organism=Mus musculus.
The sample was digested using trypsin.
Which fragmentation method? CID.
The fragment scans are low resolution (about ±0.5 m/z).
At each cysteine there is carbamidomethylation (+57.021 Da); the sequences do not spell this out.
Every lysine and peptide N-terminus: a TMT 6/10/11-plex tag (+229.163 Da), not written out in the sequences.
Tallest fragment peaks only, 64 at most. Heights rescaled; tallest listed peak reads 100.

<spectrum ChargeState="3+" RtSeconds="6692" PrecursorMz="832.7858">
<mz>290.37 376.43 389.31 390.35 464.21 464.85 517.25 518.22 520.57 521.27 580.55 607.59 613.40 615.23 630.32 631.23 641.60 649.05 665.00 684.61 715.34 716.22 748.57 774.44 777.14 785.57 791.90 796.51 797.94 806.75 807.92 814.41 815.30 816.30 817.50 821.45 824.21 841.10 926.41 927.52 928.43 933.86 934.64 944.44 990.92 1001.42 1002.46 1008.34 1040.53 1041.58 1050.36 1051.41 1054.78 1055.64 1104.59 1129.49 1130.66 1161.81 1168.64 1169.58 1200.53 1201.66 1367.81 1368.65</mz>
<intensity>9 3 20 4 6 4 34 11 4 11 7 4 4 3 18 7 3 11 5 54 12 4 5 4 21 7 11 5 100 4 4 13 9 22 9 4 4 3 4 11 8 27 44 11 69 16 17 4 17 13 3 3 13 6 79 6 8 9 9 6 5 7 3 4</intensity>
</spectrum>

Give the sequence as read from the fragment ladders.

The neutral mass of the precursor (m/z 832.7858, 3+) is 2495.336 Da.

With water plus a proton (19.018) as the starting point, the y ladder from the C-terminus reads:
y(n) 389.31: +370.29 = a gap (residues unknown)
y(n) 517.25: +127.94 = Q
y(n) 630.32: +113.07 = L/I
y(n) 816.30: +185.98 = W
y(n) 944.44: +128.14 = Q
y(n) 1001.42: +56.98 = G
y(n) 1129.49: +128.07 = Q
y(n) 1200.53: +71.04 = A
The gap from the last y ion to the whole peptide (MH+) is 1295.81, which corresponds to a gap (residues unknown)

For the b series, read from the N-terminus and start from a proton (1.007):
b(n) 715.34: +714.33 = a gap that may be K(+229.16) + Q, after taking off the terminal +229.16 (this step gives no order)
b(n) 814.41: +99.07 = V
b(n) 927.52: +113.11 = L/I
b(n) 1040.53: +113.01 = L/I
b(n) 1168.64: +128.11 = Q
b(n) 1367.81: +199.17 = a gap that may be A + Q (this step gives no order)

Across the two ladders, b 1168.64 to the complement of y 1200.53: 128.18 = Q

These singly charged ions give only part of the sequence: <714.33>VLLQQAQGQWLQ<370.29>. Leu and Ile weigh the same, so both are written L.

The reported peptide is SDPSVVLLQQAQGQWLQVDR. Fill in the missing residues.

(tmt)-SDPSV accounts for the 714.33 gap (calc. 714.375).
VDR accounts for the 370.29 gap (calc. 370.196).
Peptide mass: 2495.334 Da (calculated).

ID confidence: 99%
Peaks accounted for:
mz,ion
1104.59,b18^2+
990.92,b16^2+
684.61,b11^2+
517.25,y4
933.86,b15^2+
816.30,y6
777.14,b13^2+
389.31,y3
630.32,y5
1040.53,b8
1001.42,y8
1054.78,b17^2+
814.41,b6
1041.58,b8 isotope
715.34,b5
944.44,y7
649.05,b10^2+
518.22,y4 isotope
927.52,b7
1161.81,b19^2+
1168.64,b9
815.30,b6 isotope
631.23,y5 isotope
785.57,y13^2+
1129.49,y9
1169.58,b9 isotope
1200.53,y10
748.57,b12^2+
665.00,y11^2+
716.22,b5 isotope
390.35,y3 isotope
1368.65,b11 isotope
926.41,y7-H2O
1367.81,b11
841.10,b14^2+